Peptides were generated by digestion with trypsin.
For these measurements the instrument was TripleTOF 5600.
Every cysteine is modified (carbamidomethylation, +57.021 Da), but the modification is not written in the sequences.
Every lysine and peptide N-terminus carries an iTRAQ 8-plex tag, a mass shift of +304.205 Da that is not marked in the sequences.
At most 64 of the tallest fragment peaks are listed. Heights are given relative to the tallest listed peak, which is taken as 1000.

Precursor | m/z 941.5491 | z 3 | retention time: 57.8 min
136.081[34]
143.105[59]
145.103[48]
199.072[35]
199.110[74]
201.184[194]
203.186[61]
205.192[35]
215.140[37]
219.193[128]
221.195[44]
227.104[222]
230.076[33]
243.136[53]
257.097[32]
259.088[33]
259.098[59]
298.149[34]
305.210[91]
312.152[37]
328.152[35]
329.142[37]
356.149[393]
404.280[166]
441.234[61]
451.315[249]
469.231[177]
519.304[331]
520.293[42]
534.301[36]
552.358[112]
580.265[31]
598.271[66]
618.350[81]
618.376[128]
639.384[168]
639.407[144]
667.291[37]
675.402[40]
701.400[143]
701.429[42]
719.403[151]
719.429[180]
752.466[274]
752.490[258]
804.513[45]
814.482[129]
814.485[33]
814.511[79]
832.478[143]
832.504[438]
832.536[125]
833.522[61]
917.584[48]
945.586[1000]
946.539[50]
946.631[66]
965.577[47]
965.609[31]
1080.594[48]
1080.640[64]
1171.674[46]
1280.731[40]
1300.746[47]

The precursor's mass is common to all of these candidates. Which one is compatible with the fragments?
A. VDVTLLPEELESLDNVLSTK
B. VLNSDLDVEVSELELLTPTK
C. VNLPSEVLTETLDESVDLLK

Answer: A
b and y ion matches: 15 for A, 4 for B and 2 for C.

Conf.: 0.99
Peak identities: 215.140: TL internal, 227.104: PE internal, 230.076: DN internal, 243.136: EL internal, 305.210: intact tag, 404.280: b1, 451.315: y1, 469.231: LPEE internal, 519.304: b2, 552.358: y2, 598.271: PEELE internal, 618.376: b3, 639.407: y3, 701.400: b4-H2O, 719.429: b4, 752.490: y4, 804.513: a5, 814.485: b5-H2O, 832.504: b5, 945.586: b6, 965.609: y6, 1080.640: y7, 1171.674: b8, 1280.731: y9, 1300.746: b9